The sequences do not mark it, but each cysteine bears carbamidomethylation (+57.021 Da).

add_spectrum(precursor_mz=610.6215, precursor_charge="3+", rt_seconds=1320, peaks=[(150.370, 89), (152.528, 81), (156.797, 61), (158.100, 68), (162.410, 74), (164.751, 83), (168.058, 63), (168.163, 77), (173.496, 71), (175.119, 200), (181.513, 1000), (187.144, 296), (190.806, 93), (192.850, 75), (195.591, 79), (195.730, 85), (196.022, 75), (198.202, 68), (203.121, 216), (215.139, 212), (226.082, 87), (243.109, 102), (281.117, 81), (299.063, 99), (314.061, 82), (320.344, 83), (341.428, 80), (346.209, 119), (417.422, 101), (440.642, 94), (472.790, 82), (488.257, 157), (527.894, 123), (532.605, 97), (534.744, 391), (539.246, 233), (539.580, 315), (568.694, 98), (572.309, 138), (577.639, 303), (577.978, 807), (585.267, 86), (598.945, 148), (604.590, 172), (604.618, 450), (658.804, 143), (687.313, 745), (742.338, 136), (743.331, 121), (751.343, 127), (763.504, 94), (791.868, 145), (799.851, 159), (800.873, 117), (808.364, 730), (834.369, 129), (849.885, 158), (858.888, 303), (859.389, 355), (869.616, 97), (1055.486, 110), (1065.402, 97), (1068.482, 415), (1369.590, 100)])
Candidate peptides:
* ITNQGFTPHGSSDGQQR	99%
Mods: none
Molecular formula: C75H116N26O28
Calculated mass: 1828.8452 Da
Mass error: -1.4 ppm
Cleavages seen: 10 of 16
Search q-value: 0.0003
Protein match: G-patch domain-containing protein (CHLRE_09g388986v5, A0A2K3DE05)
Position in protein: 42-58
Precursor neutral mass: 1828.843 Da
Residues the ladder does not order: P8-H9, G10-D13, G14-Q16
Peak labels: {"y(1)": 175.119, "a(2)": 187.144, "b(2)": 215.139, "int NQ": 243.109, "y(4)": 488.257, "y(10) 2+": 534.744, "y(15) 3+": 539.246, "y(15) 3+ isotope": 539.580, "y(11) 2+": 585.267, "precursor-H2O 3+": 604.618, "y(12) 2+": 658.804, "y(13) 2+": 687.313, "y(14)-H2O 2+": 742.338, "y(14) 2+": 751.343, "y(15)-NH3 2+": 799.851, "y(15) 2+": 808.364, "y(8)": 834.369, "y(16)-H2O 2+": 849.885, "y(16) 2+": 858.888, "y(16) 2+ isotope": 859.389, "y(10)": 1068.482}

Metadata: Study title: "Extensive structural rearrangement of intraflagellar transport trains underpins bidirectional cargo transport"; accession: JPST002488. Source organism: Chlamydomonas reinhardtii. The study determines the structure of retrograde intraflagellar transport trains in Chlamydomonas cilia using cryo-electron tomography and in situ cross-linking mass spectrometry. Cilia from a temperature-sensitive dynein-2 mutant, shifted to the restrictive temperature to enrich retrograde trains, were cross-linked with DSSO during deciliation. Size-exclusion fractions of the digest were analysed by LC-MS in two independent preparations. Sample conditions: strain: CC-4422 (dhc1b-3, mt+); genotype: dhc1b-3 temperature-sensitive dynein-2 heavy chain mutant; material: cilia; treatment: 34 °C for 10 hours, in situ DSSO cross-linking; medium: Tris-acetate-phosphate (TAP); extract: DSSO cross-linked peptides, size exclusion chromatography fraction; fraction: SEC B12. Peptides were produced with trypsin as the protease. The instrument in this experiment was Orbitrap Eclipse.